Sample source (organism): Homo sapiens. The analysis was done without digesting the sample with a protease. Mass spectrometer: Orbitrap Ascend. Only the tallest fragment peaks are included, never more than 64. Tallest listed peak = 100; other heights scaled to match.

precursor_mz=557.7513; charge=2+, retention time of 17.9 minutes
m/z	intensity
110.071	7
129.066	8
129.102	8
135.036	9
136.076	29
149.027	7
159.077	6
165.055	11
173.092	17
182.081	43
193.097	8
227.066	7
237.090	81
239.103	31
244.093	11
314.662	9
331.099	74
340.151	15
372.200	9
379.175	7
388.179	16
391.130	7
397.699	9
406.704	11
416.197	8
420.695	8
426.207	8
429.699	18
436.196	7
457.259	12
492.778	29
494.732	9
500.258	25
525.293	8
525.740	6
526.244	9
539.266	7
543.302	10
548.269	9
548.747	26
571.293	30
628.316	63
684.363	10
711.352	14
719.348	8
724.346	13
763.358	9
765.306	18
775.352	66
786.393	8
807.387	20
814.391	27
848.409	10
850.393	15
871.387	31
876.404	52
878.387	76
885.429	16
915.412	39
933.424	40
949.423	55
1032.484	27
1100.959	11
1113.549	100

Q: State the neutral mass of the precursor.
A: It comes to 1113.488 Da, via (m/z − 1.00728) × 2.

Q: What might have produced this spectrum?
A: RGASQAGM(ox)TGY
Est. probability: 0.99

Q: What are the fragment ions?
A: {"775.352": "b8", "628.316": "b7", "876.404": "b9", "182.081": "y1", "933.424": "b10", "915.412": "b10-H2O", "239.103": "y2", "571.293": "b6", "136.076": "immonium Y", "548.747": "p-H2O^2+", "500.258": "b5", "429.699": "b9-H2O^2+", "388.179": "b8^2+", "340.151": "y3", "711.352": "b8-CH4SO", "848.409": "a9", "543.302": "a6", "372.200": "b4", "314.662": "b7^2+", "379.175": "b8-H2O^2+"}